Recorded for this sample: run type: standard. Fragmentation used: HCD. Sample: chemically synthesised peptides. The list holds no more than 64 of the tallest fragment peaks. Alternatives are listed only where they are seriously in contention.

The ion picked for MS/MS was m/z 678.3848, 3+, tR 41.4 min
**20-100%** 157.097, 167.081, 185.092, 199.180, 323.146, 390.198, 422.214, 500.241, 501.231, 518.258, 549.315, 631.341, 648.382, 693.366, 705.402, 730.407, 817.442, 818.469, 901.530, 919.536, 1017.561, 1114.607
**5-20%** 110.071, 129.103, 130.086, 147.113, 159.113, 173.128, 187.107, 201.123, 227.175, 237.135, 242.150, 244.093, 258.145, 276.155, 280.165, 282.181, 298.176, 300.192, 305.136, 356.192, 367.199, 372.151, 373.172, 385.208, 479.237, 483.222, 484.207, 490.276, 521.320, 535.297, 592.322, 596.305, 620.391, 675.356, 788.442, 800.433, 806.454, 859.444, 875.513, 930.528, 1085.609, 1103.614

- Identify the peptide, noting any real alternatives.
  LIGQHVGLTPSISVLQNEK [strong]

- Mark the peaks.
  147.11: y1 | 276.16: y2 | 390.20: y3 | 518.26: y4 | 631.34: y5 | 730.41: y6 | 817.44: y7 | 930.53: y8 | 1017.56: y9 | 1114.61: y10 | 227.18: b2 | 549.32: b5 | 648.38: b6 | 705.40: b7 | 919.54: b9 | 1103.61: b11 | 129.10: y1-H2O | 130.09: y1-NH3 | 258.15: y2-H2O | 373.17: y3-NH3 | 500.24: y4-H2O | 501.23: y4-NH3 | 901.53: b9-H2O | 1085.61: b11-H2O | 199.18: a2 | 521.32: a5 | 620.39: a6 | 157.10: internal VG | 159.11: internal SV-CO | 167.08: internal PS-H2O | 173.13: internal SI-CO | 185.09: internal PS | 187.11: internal SV | 201.12: internal SI | 237.14: internal HV | 242.15: internal LQ | 244.09: internal NE | 280.17: internal PSI-H2O | 282.18: internal ISV-H2O | 298.18: internal PSI | 300.19: internal ISV | 323.15: internal GQH | 356.19: internal LQN | 372.15: internal QNE | 385.21: internal PSIS | 422.21: internal GQHV | 110.07: Imm-H

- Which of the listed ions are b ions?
  b2, b5, b6, b7, b9 and b11.

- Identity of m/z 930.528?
  Ion: y8. m/z: 930.528. Corresponds to the last 8 residues (ISVLQNEK), charge 1+.

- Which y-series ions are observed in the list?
  y1, y2, y3, y4, y5, y6, y7, y8, y9 and y10.

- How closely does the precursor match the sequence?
  Theoretical m/z = 678.3845, thus error = +0.4 ppm.